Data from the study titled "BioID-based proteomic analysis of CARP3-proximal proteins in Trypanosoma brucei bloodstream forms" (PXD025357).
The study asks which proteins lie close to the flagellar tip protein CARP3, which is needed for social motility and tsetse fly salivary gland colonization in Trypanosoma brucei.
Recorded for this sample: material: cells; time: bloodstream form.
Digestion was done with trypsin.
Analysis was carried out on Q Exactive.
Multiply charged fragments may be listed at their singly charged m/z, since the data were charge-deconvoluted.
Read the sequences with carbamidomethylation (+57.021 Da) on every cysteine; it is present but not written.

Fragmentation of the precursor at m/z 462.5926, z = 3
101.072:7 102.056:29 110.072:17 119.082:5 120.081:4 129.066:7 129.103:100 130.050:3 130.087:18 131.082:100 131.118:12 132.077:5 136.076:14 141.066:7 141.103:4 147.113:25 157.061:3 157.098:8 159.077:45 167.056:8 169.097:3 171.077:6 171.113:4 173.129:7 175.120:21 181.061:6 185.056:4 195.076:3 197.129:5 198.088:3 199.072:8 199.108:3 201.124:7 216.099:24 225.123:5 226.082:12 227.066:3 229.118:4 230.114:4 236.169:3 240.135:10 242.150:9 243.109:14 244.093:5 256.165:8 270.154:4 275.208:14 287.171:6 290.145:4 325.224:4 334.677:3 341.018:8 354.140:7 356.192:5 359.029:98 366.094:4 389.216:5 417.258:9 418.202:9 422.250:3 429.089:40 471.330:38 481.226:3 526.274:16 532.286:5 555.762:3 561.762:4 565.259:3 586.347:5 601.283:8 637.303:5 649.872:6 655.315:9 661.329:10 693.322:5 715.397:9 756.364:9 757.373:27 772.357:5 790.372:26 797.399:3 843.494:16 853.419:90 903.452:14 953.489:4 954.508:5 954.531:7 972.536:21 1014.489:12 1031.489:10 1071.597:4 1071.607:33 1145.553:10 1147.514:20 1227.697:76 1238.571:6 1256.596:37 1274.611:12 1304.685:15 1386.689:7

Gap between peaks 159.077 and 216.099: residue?
A gap of 57.022 fits glycine (G), residue mass 57.021.

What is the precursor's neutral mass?
Mass (neutral) 1384.756 Da, computed as (m/z − 1.00728) × 3.

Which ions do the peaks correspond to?
- y1 +K, 147.113
- y2 +K, 275.208
- y4 +PV, 471.330
- y4++, 236.169
- y6 +ED, 715.397
- y7 +K, 843.494
- y7++, 422.250
- y8 +E, 972.536
- y9 +V, 1071.607
- y11 +GV, 1227.697
- y12++ +A, 649.872
- b2 +SA, 159.077
- b3 +G, 216.099
- y1-H2O, 129.103
- y1-NH3, 130.087
- y8-H2O, 954.531
- b2-H2O, 141.066
- b3-H2O, 198.088
- a2, 131.082
- int GVV, 256.165
- int PVK, 325.224
- imm E, 102.056

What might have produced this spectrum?
SAGVVEKEDPVKK 99%

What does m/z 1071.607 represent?
What appears at m/z 1071.607 is y9, namely the last 9 residues (VEKEDPVKK), charge 1+.

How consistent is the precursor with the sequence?
Referenced to the computed m/z of 462.5927, the error is -0.2 ppm.